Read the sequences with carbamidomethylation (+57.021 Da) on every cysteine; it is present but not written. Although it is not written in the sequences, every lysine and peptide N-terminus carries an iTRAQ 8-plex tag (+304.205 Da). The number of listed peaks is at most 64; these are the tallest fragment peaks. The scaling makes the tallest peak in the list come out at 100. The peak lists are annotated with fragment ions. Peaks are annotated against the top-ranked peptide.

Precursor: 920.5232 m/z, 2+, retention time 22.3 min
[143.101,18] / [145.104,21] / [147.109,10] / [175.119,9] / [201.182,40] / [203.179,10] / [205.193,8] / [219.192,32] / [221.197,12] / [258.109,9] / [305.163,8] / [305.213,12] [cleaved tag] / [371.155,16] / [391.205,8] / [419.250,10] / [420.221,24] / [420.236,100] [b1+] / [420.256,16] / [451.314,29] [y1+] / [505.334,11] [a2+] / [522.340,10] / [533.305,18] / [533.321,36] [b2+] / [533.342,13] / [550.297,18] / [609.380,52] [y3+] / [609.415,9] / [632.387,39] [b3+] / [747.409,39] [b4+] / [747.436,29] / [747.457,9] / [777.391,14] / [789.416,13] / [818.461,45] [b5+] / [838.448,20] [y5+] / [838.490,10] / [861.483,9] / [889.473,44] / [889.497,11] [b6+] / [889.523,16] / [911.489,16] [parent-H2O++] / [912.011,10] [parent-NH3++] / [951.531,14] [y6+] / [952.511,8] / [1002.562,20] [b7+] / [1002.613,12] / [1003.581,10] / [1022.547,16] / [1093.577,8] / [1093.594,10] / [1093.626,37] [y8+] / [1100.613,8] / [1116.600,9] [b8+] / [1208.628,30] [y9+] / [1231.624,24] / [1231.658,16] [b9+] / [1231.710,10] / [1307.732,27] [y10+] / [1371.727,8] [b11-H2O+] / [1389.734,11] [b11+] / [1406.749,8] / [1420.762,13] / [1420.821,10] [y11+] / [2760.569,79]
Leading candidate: DIVDAAINDSAK (very high, 99%)
Chemical formula: C65[13C]14H134N20[15N]2O27; Precursor mass error: +6.5 ppm; Precursor neutral mass: 1839.032 Da; Stretches of unproven order: S10-A11

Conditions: Source organism: Arachis hypogaea. The sample: run type: fraction series; material: shell; extract: high-pH reversed-phase peptide fraction; itraq channels: mixed treatment conditions. Peptides were generated by digestion with trypsin. Instrument | TripleTOF 5600.